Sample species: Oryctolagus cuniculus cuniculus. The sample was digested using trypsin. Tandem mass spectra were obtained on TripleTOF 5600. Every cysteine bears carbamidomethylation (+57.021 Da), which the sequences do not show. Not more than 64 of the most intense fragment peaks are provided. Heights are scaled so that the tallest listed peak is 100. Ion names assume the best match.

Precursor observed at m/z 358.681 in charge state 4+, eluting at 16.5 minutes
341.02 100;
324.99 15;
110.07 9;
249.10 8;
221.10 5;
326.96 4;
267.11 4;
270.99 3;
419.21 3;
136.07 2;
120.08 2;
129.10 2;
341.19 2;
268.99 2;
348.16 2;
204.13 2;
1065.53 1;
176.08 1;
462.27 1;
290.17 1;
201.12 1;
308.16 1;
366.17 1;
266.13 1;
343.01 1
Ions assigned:
y2 204.13
y3 341.19
b2 267.11
b3 366.17
y1-H2O 129.10
b2-H2O 249.10
b3-H2O 348.16
b4-H2O 419.21
imm. H 110.07
imm. F 120.08
Assignment: EHVALHQEFHGK - 0.90
Mods: none | Elemental formula: C64H94N20O18 | Backbone bonds with an ion: 4 of 11 | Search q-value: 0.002 | Source protein: LUC7 like 2, pre-mRNA splicing factor (LUC7L2, A0A5F9DU65) | Protein's organism: Oryctolagus cuniculus | Neutral mass: 1430.695 Da | Order not shown by the fragments: E1-H2, A4-F9, G11-K12